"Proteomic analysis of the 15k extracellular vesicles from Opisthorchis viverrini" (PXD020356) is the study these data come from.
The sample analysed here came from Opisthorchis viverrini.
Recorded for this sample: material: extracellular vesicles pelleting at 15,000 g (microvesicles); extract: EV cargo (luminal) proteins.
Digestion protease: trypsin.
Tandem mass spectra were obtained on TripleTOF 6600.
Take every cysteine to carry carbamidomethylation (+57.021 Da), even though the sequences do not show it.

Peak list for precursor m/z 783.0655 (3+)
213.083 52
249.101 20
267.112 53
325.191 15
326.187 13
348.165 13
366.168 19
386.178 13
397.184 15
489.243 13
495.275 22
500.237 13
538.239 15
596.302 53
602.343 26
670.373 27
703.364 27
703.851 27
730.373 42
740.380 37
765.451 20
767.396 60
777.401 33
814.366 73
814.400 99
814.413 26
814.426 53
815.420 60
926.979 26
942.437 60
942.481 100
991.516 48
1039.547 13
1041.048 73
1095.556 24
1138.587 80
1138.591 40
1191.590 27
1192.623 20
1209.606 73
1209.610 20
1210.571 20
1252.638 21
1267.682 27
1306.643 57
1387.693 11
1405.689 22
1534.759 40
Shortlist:
* EHVESRPLFNPVQPDLEQGR - 90%
Formula: C102H159N31O33; Intensity explained: 53%; Backbone bonds with an ion: 9 of 19; Measured neutral mass: 2346.175 Da; Order taken from the database: E1-H2, S5-F9, P14-L16, E17-R20
Identified fragments:
249.101	b2-H2O
267.112	b2
325.191	int. PVQ
348.165	b3-H2O
489.243	y4
596.302	b10-H2O²⁺
703.364	b12²⁺
767.396	b13²⁺
777.401	precursor-NH3³⁺
814.400	y7
926.979	y16²⁺
942.481	y8
991.516	y17²⁺
1041.048	y18²⁺
1095.556	b9
1138.587	y10
1191.590	b10-H2O
1209.606	b10
1252.638	y11
1306.643	b11
1387.693	b12-H2O